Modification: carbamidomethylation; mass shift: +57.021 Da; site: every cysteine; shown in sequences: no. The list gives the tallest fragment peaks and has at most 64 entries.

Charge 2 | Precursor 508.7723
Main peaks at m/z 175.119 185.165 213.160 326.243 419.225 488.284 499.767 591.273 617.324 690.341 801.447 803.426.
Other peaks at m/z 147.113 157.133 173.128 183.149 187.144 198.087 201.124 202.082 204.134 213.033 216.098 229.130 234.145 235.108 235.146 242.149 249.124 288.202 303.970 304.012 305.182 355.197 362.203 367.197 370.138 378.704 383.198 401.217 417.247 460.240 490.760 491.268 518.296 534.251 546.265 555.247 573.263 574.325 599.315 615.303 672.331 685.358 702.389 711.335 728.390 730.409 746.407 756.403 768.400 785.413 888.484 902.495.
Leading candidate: QSALEAELR
Confidence: toss-up, 50%
Could also be: QSALEAEIR (toss-up, 50%)
Measured neutral mass: 1015.530 Da
Peaks accounted for (first sequence):
- 175.119: y1
- 198.087: b2-H2O
- 216.098: b2
- 288.202: y2
- 383.198: b4-NH3
- 417.247: y3
- 488.284: y4
- 499.767: p-H2O++
- 599.315: y5-H2O
- 617.324: y5
- 711.335: b7-H2O
- 730.409: y6
- 801.447: y7
- 888.484: y8

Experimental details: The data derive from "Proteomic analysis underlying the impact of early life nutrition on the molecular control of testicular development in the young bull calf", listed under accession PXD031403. Origin (species): Bos taurus. Recorded for this sample: material: testes parenchyma. Protease for the digest: trypsin. Acquisition details: instrument Q Exactive, fragmentation HCD.